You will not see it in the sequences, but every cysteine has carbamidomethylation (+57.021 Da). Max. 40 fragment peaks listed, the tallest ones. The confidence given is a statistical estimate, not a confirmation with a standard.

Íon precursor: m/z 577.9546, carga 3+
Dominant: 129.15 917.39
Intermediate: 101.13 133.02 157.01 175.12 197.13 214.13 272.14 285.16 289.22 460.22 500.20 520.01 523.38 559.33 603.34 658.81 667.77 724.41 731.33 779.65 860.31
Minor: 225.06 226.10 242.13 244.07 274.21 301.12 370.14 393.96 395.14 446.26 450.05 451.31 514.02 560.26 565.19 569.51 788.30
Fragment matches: 129.15 -> a2, 157.01 -> b2, 175.12 -> y1, 274.21 -> y2, 285.16 -> b3, 370.14 -> a4, 460.22 -> y3, 523.38 -> y9++, 559.33 -> y4, 560.26 -> y4 M+1, 603.34 -> y10++, 658.81 -> y11-H2O++, 667.77 -> y11++, 724.41 -> y12++, 731.33 -> y6, 779.65 -> b14++, 788.30 -> y13++, 860.31 -> y7, 917.39 -> y8
Best match: GVQLECKGEGDVWVR
How sure: near certain, 99%
Chemical formula: C74H118N22O24S | Calculated mass: 1730.8410 Da | Cleavages seen: 12 of 14 | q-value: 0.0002 | Precursor neutral mass: 1730.842 Da | Residues whose order the peaks leave open: G1-V2, G10-D11

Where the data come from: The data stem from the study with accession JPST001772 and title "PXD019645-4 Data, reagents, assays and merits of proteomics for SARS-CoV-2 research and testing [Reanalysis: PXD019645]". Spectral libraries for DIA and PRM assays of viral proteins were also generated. Protease: trypsin. Acquired on Orbitrap Fusion Lumos. MS2 resolution: low (0.5 m/z tolerance).